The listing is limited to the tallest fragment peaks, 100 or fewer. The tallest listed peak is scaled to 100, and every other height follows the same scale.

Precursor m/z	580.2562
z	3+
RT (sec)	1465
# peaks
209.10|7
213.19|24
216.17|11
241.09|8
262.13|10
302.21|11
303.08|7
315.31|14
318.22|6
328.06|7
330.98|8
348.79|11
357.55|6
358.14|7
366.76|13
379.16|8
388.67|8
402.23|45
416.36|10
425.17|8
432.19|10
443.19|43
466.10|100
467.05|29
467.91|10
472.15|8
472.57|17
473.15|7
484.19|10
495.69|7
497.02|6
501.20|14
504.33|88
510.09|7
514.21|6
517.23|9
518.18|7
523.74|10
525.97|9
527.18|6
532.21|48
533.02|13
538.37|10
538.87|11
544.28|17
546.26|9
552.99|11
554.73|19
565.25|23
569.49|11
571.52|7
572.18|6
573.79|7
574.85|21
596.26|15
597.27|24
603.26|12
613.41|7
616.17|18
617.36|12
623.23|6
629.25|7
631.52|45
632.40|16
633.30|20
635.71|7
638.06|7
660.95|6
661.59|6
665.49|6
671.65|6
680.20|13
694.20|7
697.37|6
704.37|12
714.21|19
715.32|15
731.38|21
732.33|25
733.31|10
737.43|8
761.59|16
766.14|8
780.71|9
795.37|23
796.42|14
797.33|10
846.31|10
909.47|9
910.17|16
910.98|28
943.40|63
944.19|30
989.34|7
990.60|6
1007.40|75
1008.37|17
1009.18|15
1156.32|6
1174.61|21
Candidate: SKDSNVTPDDDVSGM[Oxidation]R - 99%
Modifications: oxidation on M15
Molecular formula: C67H111N21O31S
Calculated mass: 1737.7476 Da
Error: -0.5 ppm
Explained intensity: 42%
Observed mass: 1737.747 Da
Order not fixed by the main ion series: S1-K2, S4-N5, G14-R16
Interpreted peaks:
379.16	y3
466.10	y4
565.25	y5
680.20	y6
795.37	y7
910.17	y8
1007.40	y9
504.33	y9^2+
554.73	y10^2+
216.17	b2
330.98	b3
532.21	b5
631.52	b6
732.33	b7
366.76	b7^2+
472.57	b9^2+
1174.61	b11
989.34	y9-H2O
514.21	b5-H2O
467.05	y4 isotope
533.02	b5 isotope
632.40	b6 isotope
733.31	b7 isotope
796.42	y7 isotope
1008.37	y9 isotope

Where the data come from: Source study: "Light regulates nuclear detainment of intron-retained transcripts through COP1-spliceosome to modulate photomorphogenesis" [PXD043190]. The sample originates from Arabidopsis thaliana. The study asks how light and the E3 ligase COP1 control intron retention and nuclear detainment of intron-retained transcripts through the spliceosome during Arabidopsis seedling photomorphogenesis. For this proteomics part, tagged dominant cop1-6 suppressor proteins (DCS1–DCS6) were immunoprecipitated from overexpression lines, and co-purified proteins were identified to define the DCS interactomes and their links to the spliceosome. The sample: genotype: DCS5 overexpression (YFP tag); treatment: immunoprecipitation bait DCS5 (YFP tag). Digested with trypsin. The instrument was Orbitrap Fusion, and the fragmentation method was HCD. Expect fragment mass errors of up to 0.5 m/z.